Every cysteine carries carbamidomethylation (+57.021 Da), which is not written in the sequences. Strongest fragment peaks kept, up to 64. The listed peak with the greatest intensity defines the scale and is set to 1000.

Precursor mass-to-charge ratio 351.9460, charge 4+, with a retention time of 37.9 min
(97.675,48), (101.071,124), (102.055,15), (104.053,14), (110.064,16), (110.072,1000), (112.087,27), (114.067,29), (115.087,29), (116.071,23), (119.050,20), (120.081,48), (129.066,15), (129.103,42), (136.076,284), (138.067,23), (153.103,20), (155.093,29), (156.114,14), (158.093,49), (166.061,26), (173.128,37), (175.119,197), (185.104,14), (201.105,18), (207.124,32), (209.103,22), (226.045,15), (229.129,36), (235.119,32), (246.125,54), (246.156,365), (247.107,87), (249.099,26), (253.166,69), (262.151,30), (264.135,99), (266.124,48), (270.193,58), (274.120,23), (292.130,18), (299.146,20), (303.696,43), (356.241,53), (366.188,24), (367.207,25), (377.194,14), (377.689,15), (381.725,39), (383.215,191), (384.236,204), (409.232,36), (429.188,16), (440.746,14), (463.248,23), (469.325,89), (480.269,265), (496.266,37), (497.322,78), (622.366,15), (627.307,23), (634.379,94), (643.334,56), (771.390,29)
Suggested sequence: LRNLHQYPHAR
Reliability: firm, 99%
Lower-ranked matches: n/a
Elemental formula: C62H97N23O15
Calculated mass: 1403.7534 Da
Mass error: +1.0 ppm
Intensity explained: 79%
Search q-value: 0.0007
Protein's organism: Leishmania tarentolae
Observed mass: 1403.755 Da
Peaks accounted for:
m/z 101.071: immonium Q
m/z 110.072: immonium H
m/z 112.087: immonium R-NH3
m/z 136.076: immonium Y
m/z 158.093: y1-NH3
m/z 175.119: y1
m/z 207.124: internal PH-CO
m/z 209.103: internal HA
m/z 229.129: y2-NH3
m/z 235.119: internal PH
m/z 246.156: y2
m/z 253.166: b2-NH3
m/z 264.135: internal QY-CO
m/z 266.124: internal HQ
m/z 270.193: b2
m/z 292.130: internal QY
m/z 356.241: a3
m/z 366.188: y3-NH3
m/z 367.207: b3-NH3
m/z 377.689: y6-NH3++
m/z 381.725: b6++
m/z 383.215: y3
m/z 384.236: b3
m/z 429.188: internal HQY
m/z 469.325: a4
m/z 480.269: y4
m/z 497.322: b4
m/z 634.379: b5
m/z 643.334: y5
m/z 771.390: y6

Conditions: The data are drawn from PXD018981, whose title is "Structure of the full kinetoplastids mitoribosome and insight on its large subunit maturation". Species listed for the study: Leishmania tarentolae and Trypanosoma cruzi cruzi. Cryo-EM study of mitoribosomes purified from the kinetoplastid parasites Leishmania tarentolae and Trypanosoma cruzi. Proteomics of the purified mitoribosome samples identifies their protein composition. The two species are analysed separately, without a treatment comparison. Peptides were produced with trypsin as the protease. The peptide ions were fragmented by HCD; the mass spectrometer was Q Exactive.